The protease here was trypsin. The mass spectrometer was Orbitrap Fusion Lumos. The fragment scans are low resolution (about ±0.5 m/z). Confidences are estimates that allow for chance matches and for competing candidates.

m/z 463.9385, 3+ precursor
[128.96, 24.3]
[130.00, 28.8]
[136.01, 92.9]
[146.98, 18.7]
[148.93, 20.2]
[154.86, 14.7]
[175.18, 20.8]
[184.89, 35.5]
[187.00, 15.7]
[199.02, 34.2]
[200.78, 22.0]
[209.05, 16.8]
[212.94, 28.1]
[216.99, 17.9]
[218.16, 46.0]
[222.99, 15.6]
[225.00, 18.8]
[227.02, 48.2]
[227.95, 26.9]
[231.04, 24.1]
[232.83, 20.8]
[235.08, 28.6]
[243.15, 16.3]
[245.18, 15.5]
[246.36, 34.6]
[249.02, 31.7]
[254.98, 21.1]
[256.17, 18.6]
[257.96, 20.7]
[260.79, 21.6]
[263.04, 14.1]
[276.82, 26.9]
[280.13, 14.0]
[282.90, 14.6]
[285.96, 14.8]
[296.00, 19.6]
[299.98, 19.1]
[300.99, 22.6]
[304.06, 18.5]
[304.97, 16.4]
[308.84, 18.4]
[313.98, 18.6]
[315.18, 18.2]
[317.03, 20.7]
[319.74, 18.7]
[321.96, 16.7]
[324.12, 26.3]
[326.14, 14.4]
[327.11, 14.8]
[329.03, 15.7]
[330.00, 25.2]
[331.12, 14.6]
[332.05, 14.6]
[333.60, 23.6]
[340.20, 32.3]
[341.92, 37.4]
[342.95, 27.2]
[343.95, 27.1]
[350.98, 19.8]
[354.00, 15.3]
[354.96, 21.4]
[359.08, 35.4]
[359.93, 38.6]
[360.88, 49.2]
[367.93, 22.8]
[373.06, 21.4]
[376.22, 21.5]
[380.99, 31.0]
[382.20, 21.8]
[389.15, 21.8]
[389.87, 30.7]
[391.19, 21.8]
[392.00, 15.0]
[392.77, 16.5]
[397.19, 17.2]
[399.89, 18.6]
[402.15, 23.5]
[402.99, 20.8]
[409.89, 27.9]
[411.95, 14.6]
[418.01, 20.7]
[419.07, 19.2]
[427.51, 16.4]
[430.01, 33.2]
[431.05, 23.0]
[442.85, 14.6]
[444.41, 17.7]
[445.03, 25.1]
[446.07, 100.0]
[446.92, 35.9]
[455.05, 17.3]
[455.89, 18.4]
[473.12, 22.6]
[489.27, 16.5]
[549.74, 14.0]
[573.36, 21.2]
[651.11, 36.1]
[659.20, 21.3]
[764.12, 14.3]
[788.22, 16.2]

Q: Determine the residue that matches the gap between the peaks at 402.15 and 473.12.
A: Measured gap 70.97 versus residue mass 71.04: a match to alanine (A).

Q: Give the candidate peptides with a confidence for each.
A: LLYVLEADAAIAK (95%)

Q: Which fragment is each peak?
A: 146.98 = y1+; 218.16 = y2+; 402.15 = y4+; 473.12 = y5+; 659.20 = y7+; 788.22 = y8+; 227.02 = b2+; 489.27 = b4+; 199.02 = a2+; 136.01 = imm. Y

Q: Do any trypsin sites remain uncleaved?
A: The peptide contains none.

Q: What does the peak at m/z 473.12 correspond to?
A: At m/z 473.12: y5+, corresponding to the last 5 residues (AAIAK), charge 1+.

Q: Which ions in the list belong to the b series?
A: b2 and b4.

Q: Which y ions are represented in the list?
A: y1, y2, y4, y5, y7 and y8.